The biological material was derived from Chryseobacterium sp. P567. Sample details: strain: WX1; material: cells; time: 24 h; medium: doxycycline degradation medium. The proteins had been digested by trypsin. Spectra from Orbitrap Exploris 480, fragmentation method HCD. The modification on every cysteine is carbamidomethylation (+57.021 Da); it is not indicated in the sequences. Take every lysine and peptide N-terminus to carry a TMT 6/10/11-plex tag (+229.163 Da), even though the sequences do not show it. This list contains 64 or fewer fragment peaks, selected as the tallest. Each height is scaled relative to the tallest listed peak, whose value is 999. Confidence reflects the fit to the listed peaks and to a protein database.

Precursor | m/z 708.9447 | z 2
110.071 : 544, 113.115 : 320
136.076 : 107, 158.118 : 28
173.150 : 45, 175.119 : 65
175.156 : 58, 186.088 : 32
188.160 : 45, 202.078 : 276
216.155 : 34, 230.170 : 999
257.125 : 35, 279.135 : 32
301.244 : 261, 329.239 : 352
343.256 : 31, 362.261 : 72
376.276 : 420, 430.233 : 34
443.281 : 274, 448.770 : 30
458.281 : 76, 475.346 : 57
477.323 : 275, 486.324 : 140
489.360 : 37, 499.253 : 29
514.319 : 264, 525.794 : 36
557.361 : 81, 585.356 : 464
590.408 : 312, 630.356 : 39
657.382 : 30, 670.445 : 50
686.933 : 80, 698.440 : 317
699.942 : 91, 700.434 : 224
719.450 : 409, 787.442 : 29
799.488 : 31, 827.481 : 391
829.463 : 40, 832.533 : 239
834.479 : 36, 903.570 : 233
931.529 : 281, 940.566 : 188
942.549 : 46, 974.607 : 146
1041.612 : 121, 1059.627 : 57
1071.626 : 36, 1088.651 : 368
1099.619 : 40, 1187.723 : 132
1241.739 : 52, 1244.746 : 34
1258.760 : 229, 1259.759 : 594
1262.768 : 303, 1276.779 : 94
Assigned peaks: 376.276: y1 +K, 477.323: y2 +T, 590.408: y3 +L, 719.450: y4 +E, 832.533: y5 +I, 903.570: y6 +A, 974.607: y7 +A, 1088.651: y8 +N, 329.239: b1 +V, 443.281: b2 +N, 514.319: b3 +A, 585.356: b4 +A, 698.440: b5 +I, 827.481: b6 +E, 940.566: b7 +L, 1041.612: b8 +T, 1071.626: y8-NH3, 301.244: a1, 486.324: a3, 557.361: a4, 670.445: a5, 799.488: a6, 699.942: precursor-H2O++, 700.434: precursor-NH3++, 186.088: int. NA, 257.125: int. NAA, 230.170: intact tag
Candidates, best first: {"VNAAIELTK": "confident"}
Chemical formula: C58[13C]8H115N13[15N]2O18; Calculated monoisotopic mass: 1415.8754 Da; Intensity explained: 62%; Backbone bonds with an ion: 8 of 8; Precursor neutral mass: 1415.875 Da; Order taken from the database: none